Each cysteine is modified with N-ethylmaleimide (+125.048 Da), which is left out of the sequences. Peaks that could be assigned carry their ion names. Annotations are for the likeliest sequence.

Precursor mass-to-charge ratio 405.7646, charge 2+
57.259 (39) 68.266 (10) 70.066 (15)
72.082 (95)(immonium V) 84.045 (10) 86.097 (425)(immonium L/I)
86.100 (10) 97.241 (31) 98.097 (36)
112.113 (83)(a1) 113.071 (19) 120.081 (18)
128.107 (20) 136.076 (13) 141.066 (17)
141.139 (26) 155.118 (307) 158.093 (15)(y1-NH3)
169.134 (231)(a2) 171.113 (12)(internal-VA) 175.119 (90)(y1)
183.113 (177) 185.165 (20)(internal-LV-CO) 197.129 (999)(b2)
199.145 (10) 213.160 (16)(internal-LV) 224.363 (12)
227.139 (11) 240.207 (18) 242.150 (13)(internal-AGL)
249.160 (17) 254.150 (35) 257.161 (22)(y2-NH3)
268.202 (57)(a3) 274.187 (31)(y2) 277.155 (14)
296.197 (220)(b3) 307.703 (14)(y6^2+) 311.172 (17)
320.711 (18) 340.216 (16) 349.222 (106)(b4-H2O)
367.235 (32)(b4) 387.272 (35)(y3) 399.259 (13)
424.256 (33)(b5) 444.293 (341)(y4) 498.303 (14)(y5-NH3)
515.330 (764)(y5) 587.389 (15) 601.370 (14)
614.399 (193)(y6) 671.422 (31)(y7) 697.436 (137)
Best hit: (+26.02)-LGVAGLVR
Probability: 65%
Lower-ranked matches: something unlisted (35%)

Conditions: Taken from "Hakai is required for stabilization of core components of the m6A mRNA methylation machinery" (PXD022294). The sample analysed here came from Drosophila melanogaster. Sample details: strain: S2R+; material: cells; silac mix: Hakai knockdown (heavy) vs lacZ control knockdown (light), forward. Protein cleavage by trypsin. Tandem mass spectra were obtained on Q Exactive Plus by means of HCD fragmentation.